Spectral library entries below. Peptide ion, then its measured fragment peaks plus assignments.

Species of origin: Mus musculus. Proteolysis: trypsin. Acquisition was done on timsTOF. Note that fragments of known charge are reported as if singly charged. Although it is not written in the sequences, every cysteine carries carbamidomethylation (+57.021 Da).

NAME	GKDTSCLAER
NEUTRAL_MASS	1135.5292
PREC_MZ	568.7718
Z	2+
mass  height %  ion
84.045  5  immonium E-H2O
84.082  33  immonium K-NH3
86.097  23  immonium L/I
87.056  2
101.072  5
102.056  8  immonium E
105.066  5
110.072  15
115.087  2
129.103  100
130.087  9
136.076  12
139.087  2
141.102  6
143.118  14
147.113  16
155.082  2
166.061  4
169.097  5  b2-NH3
173.129  29
175.119  13  y1
186.124  29  b2
197.129  6
199.108  2
201.124  10
213.087  3
215.139  7
216.140  2
217.082  3
235.122  3
237.135  4
251.151  2
258.146  3
260.197  10
283.141  4  b3-H2O
301.151  5  b3
307.144  3
350.694  5
375.198  3  y3
404.196  10
444.247  3
488.285  3  y4
508.254  6
512.270  3
516.255  2
576.302  3
616.334  3
648.318  7  y5
735.350  11  y6
745.380  2
765.427  3
832.405  14
836.395  14  y7
838.423  13
869.385  4
928.490  23
933.413  3  y8-H2O
951.421  33  y8
1013.503  4
1032.532  8
1079.521  3  y9
1118.540  11
1515.778  2
1533.781  5
Conf.: very strong